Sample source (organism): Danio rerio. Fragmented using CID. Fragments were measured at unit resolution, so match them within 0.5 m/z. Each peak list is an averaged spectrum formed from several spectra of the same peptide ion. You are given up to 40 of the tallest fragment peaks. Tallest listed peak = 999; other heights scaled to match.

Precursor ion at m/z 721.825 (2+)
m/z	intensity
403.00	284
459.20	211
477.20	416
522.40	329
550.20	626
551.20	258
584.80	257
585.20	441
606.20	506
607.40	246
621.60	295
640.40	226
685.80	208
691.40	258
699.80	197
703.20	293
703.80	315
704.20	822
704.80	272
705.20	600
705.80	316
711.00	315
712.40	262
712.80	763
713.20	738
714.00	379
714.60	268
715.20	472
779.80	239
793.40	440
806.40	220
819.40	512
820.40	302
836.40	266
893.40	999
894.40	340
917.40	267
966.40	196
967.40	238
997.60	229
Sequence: Q[Gln->pyro-Glu]YAGFSTVEESNK
Confidence: high, 99%
Modified residues: cyclisation to pyroglutamate on Q1 | Formula: C63H91N15O24 | Bonds covered: 6 of 12
Annotated peaks: b4 (403.00), y4-H2O (459.20), y4 (477.20), b5 (550.20), b5 isotope (551.20), y11++ (584.80), y5 (606.20), p-H2O++ (712.80), y7 (806.40), y8 (893.40), y8 isotope (894.40), b9 (966.40)